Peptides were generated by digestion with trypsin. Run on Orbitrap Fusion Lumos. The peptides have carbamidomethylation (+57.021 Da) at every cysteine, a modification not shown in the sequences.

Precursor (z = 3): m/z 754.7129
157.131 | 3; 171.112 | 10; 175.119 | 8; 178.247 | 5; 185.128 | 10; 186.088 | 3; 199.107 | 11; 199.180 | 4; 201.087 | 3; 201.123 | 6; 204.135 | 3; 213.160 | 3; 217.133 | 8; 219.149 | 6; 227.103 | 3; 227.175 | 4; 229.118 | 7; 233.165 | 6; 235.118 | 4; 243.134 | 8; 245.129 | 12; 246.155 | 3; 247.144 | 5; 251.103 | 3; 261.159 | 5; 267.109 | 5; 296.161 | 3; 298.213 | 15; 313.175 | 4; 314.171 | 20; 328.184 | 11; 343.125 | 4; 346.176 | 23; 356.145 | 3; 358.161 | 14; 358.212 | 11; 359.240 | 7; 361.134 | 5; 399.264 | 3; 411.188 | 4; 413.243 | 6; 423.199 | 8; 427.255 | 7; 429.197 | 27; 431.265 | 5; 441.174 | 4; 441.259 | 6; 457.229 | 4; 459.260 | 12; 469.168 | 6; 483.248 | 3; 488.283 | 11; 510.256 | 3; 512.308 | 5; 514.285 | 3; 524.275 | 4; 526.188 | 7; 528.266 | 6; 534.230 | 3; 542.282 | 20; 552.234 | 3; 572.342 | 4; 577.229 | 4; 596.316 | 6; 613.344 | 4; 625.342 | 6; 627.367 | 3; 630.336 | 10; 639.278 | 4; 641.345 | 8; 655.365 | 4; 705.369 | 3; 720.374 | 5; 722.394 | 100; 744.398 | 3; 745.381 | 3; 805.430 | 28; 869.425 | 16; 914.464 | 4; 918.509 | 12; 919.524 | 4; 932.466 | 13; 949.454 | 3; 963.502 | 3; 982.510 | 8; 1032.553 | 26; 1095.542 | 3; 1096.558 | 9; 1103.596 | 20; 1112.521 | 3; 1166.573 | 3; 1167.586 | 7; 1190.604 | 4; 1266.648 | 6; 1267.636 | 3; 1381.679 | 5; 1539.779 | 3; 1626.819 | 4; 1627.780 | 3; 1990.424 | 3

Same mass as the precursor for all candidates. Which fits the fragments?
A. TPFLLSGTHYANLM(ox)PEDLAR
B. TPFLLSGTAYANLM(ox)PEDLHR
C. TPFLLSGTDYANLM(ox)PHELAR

Answer: C
Matched b and y fragment ions: 7 for A, 5 for B and 18 for C.

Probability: 99%
Annotated peaks: 171.112 = a2+; 175.119 = y1+; 199.107 = b2+; 246.155 = y2+; 296.161 = internal-ELA-H2O; 313.175 = y5++; 314.171 = internal-ELA; 346.176 = b3+; 358.212 = internal-PFL; 359.240 = y3+; 361.134 = internal-SGTD; 431.265 = a4+; 459.260 = b4+; 483.248 = y8-NH3++; 488.283 = y4+; 572.342 = b5+; 625.342 = y5+; 705.369 = y6-NH3+; 722.394 = y6+; 805.430 = y7-CH4SO+; 869.425 = y7+; 914.464 = b9-H2O+; 918.509 = y8-CH4SO+; 932.466 = b9+; 982.510 = y8+; 1032.553 = y9-CH4SO+; 1095.542 = b10+; 1096.558 = y9+; 1103.596 = y10-CH4SO+; 1166.573 = b11+; 1167.586 = y10+; 1381.679 = y12-CH4SO+